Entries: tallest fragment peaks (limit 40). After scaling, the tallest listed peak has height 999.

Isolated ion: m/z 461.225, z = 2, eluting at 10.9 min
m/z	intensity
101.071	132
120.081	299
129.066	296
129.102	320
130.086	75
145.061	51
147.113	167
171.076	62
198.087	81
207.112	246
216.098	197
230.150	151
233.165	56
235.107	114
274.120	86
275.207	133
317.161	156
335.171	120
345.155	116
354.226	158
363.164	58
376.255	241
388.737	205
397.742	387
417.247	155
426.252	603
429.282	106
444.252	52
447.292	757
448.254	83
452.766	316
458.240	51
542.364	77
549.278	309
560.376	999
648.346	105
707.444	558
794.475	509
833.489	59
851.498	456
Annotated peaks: y4+ 549.278, y5+ 648.346, a2+ 145.061
Ranking:
1. GDTVYNPR 90%
Modified residues: none
Elemental formula: C39H60N12O14
Calculated mass: 920.4352 Da
Matched intensity: 5%
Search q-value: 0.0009
Probably co-isolated: AGSFLATKK [z=2] - b2+ 129.066, y1+ 147.113, b3+ 216.098, y2+ 275.207, b4+ 363.164, y3+ 376.255, y4+ 447.292, y5+ 560.376, y6+ 707.444, y7+ 794.475, y8+ 851.498

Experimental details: Sample species: Akkermansia muciniphila ATCC BAA-835. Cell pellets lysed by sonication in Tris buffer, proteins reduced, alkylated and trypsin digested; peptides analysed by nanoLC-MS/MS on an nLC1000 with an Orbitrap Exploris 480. Digestion was done with trypsin. Tandem mass spectra were obtained on Orbitrap Exploris 480 by means of HCD fragmentation.